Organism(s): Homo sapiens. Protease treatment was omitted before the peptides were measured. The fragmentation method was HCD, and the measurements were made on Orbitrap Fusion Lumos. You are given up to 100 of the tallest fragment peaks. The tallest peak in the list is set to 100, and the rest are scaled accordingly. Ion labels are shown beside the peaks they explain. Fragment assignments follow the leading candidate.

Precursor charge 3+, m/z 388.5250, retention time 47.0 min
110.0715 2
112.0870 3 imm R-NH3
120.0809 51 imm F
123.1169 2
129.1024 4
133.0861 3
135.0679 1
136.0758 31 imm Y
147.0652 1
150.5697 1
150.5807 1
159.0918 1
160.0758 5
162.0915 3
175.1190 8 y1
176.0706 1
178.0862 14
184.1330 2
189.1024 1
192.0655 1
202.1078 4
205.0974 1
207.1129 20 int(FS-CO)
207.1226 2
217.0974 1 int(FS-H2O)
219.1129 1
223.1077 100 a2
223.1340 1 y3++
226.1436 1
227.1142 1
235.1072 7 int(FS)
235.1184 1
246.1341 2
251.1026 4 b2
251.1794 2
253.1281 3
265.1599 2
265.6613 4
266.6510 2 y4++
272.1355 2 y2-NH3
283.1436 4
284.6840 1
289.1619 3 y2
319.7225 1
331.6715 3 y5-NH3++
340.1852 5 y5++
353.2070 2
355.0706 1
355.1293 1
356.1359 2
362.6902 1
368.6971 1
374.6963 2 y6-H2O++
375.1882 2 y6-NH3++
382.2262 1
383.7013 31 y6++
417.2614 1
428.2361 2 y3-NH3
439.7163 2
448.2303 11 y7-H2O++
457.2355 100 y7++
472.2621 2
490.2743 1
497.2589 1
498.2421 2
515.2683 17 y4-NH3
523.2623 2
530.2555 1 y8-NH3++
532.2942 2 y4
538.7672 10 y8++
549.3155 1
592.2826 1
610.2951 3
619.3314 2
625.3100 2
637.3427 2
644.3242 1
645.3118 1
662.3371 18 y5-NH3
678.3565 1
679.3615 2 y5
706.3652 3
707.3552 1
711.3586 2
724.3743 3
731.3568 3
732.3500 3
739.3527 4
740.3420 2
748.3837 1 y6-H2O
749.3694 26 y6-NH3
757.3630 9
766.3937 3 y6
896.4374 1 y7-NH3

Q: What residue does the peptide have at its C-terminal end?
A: Arginine (R)

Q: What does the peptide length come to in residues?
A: 9 residues.

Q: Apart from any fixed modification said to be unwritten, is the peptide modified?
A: No modifications to list.

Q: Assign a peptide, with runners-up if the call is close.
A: SYFSFSRNR
Conf.: confident, 99%

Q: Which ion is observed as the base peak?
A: The signal at m/z 457.2355 is annotated y7++: the last 7 residues (FSFSRNR), charge 2+.

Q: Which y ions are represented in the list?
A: y1, y2, y3, y4, y5, y6, y7 and y8.

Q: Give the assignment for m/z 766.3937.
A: Ion: y6. m/z: 766.3937. Corresponds to the last 6 residues (SFSRNR), charge 1+.